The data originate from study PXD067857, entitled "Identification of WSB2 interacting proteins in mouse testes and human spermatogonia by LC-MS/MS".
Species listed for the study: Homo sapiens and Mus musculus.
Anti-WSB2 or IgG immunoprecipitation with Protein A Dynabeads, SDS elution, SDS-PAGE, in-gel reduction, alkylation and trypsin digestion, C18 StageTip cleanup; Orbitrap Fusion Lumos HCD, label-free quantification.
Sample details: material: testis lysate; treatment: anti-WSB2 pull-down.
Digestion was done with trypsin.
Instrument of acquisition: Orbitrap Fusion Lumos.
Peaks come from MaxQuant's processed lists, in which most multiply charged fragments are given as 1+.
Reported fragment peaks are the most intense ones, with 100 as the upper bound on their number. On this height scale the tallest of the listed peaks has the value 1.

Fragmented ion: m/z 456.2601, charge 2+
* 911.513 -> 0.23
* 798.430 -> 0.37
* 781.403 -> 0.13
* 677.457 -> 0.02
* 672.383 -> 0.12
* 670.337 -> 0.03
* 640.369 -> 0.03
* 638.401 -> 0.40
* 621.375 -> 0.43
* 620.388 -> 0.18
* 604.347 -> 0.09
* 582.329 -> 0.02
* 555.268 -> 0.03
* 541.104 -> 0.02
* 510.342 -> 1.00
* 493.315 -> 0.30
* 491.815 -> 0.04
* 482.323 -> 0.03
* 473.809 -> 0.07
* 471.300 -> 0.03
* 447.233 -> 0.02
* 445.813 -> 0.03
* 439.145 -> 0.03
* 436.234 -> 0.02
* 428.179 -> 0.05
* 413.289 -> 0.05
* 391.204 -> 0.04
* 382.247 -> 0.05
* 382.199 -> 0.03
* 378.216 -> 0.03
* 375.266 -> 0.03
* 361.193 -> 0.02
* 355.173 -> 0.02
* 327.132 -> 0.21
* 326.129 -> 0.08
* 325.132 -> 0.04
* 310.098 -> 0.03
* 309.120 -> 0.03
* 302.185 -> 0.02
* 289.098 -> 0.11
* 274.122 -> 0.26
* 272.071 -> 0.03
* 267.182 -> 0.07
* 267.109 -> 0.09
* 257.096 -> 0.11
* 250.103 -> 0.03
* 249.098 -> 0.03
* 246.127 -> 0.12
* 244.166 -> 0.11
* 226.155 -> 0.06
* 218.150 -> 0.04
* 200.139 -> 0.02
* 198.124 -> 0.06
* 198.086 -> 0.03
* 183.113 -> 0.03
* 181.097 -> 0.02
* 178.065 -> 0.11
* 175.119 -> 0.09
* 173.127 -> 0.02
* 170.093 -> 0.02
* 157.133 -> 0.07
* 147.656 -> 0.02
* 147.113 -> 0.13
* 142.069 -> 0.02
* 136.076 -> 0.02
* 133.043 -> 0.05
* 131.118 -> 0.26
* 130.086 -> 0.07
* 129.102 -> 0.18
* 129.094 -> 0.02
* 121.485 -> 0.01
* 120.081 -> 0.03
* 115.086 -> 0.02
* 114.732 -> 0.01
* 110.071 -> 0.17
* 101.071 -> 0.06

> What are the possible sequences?
LC[Carbamidomethyl]QHIIK - high, 90%

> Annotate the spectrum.
- y4, 510.342
- y5-NH3, 621.375
- y5, 638.401
- y6, 798.430
- y4-NH3, 493.315
- b2, 274.122
- parent, 911.513
- y1-H2O, 129.102
- Imm-H, 110.071
- y6-NH3, 781.403
- y1, 147.113
- a2, 246.127
- internal-C[Carbamidomethyl]Q, 289.098
- y1-NH3, 130.086
- Imm-Q, 101.071
- Imm-C(cam), 133.043
- y6-NH3++, 391.204